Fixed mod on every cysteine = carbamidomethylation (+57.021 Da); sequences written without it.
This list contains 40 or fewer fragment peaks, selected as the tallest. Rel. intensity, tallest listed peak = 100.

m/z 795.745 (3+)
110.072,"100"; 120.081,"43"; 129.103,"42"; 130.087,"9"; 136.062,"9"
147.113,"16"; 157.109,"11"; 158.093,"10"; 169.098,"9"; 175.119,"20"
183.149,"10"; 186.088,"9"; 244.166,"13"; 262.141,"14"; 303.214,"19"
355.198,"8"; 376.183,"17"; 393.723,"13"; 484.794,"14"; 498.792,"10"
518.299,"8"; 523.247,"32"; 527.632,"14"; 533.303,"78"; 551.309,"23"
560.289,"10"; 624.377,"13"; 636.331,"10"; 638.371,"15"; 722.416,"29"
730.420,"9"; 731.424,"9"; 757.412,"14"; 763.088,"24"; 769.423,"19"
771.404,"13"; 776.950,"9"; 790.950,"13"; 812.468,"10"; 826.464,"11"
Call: RFAAPSRPLS[+79.9663]PLPAHALFNDK - 0.99
Mods: phosphorylation on S10
Chemical formula: C106H166N31O30P
Calculated mass: 2384.2155 Da
Species: Neurospora crassa
Order not fixed by the main ion series: R1-R7, P8-L9, S10-A14, H15-A16
Fragment annotation: 147.113 is y1+ | 262.141 is y2+ | 376.183 is y3+ | 523.247 is y4+ | 636.331 is y5+ | 393.723 is b7++ | 498.792 is b9++ | 771.404 is b14++ | 129.103 is y1-H2O+ | 130.087 is y1-NH3+ | 533.303 is b10-H3PO4++ | 638.371 is b12-H3PO4++ | 722.416 is b14-H3PO4++ | 790.950 is b15-H3PO4++ | 826.464 is b16-H3PO4++ | 763.088 is parent-H3PO4+++ | 169.098 is internal-AP | 110.072 is H immonium | 120.081 is F immonium

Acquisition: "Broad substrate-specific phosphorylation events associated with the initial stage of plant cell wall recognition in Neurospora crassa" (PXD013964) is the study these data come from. Source organism: Neurospora crassa. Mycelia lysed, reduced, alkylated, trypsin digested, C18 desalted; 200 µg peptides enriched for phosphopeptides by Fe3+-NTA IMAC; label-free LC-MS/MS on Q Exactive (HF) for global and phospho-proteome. Recorded for this sample: strain: FGSC 2489; genotype: wild type; medium: Vogel's salts, pre-grown on 2% sucrose; treatment: D-glucose; dose: 2 mM; time: 2 minute; extract: IMAC phosphopeptide enrichment. Digested with trypsin.